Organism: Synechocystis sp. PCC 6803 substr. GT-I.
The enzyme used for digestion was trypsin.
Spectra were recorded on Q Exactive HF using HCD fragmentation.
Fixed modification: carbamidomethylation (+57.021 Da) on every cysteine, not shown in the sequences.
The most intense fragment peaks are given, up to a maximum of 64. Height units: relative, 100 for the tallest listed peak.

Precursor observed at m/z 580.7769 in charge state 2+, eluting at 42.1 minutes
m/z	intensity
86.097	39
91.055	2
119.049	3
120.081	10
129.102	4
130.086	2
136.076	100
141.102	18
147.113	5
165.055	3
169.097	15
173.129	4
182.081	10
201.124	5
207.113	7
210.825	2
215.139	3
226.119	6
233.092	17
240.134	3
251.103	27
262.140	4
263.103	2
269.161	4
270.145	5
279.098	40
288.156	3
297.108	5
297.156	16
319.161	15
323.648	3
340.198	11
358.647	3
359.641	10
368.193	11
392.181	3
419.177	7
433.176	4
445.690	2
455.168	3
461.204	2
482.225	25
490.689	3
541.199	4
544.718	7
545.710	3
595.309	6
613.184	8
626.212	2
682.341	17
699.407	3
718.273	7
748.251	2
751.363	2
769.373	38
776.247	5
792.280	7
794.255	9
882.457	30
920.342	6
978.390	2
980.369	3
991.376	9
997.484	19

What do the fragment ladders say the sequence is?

The precursor has m/z 580.7769 and charge 2+, which gives a neutral mass of 1159.539 Da.

y series | from C-terminus | start H2O + H+ (19.018):
y1 147.113: +128.095 = K
y2 262.140: +115.027 = D
y3 319.161: +57.021 = G
y4 482.225: +163.064 = Y
y5 595.309: +113.084 = L/I
y6 682.341: +87.032 = S
y7 769.373: +87.032 = S
y8 882.457: +113.084 = L/I
y9 997.484: +115.027 = D
Spacing between the final y ion and MH+: 163.06 = Y

b-ion series, N-terminus onward, starting at 1.007 (a proton):
b2 279.098: +278.091 = possibly D + Y, or F + M, or M + M(+15.99)
b3 392.181: +113.083 = L/I

Matched to YDLSSIYGDK, 1159.540 Da calc. The ladders do not distinguish L from I.

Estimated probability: 99%
Explained peaks: 86.097 (imm L/I) | 129.102 (y1-H2O) | 130.086 (y1-NH3) | 136.076 (imm Y) | 147.113 (y1) | 173.129 (int LS-CO) | 201.124 (int LS) | 251.103 (a2) | 262.140 (y2) | 270.145 (int LSS-H2O) | 279.098 (b2) | 288.156 (int LSS) | 319.161 (y3) | 392.181 (b3) | 461.204 (b4-H2O) | 482.225 (y4) | 595.309 (y5) | 682.341 (y6) | 751.363 (y7-H2O) | 769.373 (y7) | 882.457 (y8) | 997.484 (y9)